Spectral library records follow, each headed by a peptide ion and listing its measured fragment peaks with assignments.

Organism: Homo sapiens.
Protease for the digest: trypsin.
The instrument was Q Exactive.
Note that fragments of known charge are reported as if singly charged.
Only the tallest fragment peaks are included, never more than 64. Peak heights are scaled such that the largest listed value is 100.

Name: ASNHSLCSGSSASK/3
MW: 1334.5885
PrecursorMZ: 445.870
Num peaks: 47
145.043 6
147.112 11 y1
159.076 11 b2
216.134 13 y2-H2O
225.044 5
225.626 12
234.144 55 y2
239.624 10
252.108 24 internal NH
256.635 6
274.136 6
296.645 6 b6-H2O^2
303.149 6 y7-H2O^2
305.181 28 y3
305.647 6 b6^2
308.689 6
312.155 7 y7^2
321.128 7 internal SNH-H2O
339.139 23 internal SNH
343.157 9
357.154 10 b7^2
359.027 59
392.213 53 y4
410.176 8 b4
479.248 60 y5
497.208 28 b5
518.252 9 y6-H2O
523.246 6
532.246 10 y11^2
536.266 96 y6
564.285 22
572.248 7
582.298 100 a6
589.271 10 y12^2
605.287 25 y7-H2O
610.292 32 b6
615.264 7
623.298 93 y7
632.783 35 y13^2
633.276 12
642.259 9
713.303 25 b7
726.305 73 y8
772.655 7
891.449 58
926.416 14 y10
988.215 8
Posterior probability: 99%